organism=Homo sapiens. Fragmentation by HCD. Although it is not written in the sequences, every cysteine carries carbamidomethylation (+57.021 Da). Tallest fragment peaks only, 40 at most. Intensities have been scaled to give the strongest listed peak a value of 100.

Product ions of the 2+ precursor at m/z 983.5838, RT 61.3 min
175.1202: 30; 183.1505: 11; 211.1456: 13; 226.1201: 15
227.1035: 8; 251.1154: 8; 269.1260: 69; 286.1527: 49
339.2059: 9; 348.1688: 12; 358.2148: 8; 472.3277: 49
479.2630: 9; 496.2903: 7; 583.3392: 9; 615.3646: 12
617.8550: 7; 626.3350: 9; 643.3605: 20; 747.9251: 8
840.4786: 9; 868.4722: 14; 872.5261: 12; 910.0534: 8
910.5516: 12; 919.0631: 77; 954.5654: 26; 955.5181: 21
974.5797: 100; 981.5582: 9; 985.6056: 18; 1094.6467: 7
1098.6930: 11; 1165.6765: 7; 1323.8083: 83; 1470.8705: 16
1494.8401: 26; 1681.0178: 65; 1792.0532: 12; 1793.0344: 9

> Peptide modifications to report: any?
Negative.

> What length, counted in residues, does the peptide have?
Peptide length = 17 residues.

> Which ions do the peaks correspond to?
175.1202 y1, 183.1505 internal-PL-CO, 211.1456 internal-PL, 226.1201 internal-PQ, 269.1260 b2-NH3, 286.1527 b2, 339.2059 internal-PQI, 358.2148 internal-PLF, 472.3277 y4, 479.2630 b4-NH3, 496.2903 b4, 583.3392 b10 2+, 615.3646 a5, 617.8550 b11-H2O 2+, 626.3350 b5-NH3, 643.3605 b5, 747.9251 b13 2+, 840.4786 a7, 868.4722 b7, 872.5261 y8, 910.0534 y16-H2O 2+, 910.5516 y16-NH3 2+, 919.0631 y16 2+, 974.5797 prec-H2O 2+, 981.5582 b8, 985.6056 y9, 1094.6467 b9, 1098.6930 y10, 1165.6765 b10, 1323.8083 y12, 1470.8705 y13, 1494.8401 b13, 1681.0178 y15, 1792.0532 b16

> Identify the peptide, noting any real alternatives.
ERPLFPQILASIELLAR - confident